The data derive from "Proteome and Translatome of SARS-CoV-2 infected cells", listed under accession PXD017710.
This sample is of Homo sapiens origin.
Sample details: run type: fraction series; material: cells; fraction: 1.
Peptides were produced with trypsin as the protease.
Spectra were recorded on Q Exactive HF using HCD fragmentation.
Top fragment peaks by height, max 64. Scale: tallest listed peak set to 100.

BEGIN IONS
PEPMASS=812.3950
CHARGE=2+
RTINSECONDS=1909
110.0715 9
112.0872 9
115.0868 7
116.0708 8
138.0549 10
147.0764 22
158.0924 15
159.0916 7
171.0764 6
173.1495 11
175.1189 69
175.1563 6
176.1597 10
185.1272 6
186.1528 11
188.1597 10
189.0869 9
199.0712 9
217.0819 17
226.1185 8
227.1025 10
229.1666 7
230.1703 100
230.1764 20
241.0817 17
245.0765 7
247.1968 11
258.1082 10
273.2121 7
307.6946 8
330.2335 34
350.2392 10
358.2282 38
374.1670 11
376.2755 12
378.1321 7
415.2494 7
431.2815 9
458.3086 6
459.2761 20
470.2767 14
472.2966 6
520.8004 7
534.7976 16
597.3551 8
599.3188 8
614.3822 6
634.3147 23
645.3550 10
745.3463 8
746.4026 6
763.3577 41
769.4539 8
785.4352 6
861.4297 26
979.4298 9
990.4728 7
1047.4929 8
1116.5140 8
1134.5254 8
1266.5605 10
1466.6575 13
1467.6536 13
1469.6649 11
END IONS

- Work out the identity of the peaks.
  imm(R-NH3) (112.0872) | y1-NH3 (158.0924) | imm(W) (159.0916) | y1 (175.1189) | int TD-CO (189.0869) | int TD-H2O (199.0712) | int TD (217.0819) | whole tag (230.1703) | int DE (245.0765) | a1 (330.2335) | b1 (358.2282) | y3-NH3 (374.1670) | a2 (431.2815) | b2 (459.2761) | y6 (634.3147) | b3 (645.3550) | y7-H2O (745.3463) | b4 (746.4026) | y7 (763.3577) | b5 (861.4297) | y9 (979.4298) | b6 (990.4728) | b7 (1047.4929) | b8-H2O (1116.5140) | b8 (1134.5254) | y11 (1266.5605)

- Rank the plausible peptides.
  [+229.1629]-QTWTDEGSVSER, almost certain

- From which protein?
  Endoplasmic reticulum aminopeptidase 1 (ERAP1, Q9NZ08), residues 714 to 725.

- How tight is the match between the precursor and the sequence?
  Error +0.9 ppm vs. calculated m/z 812.3942.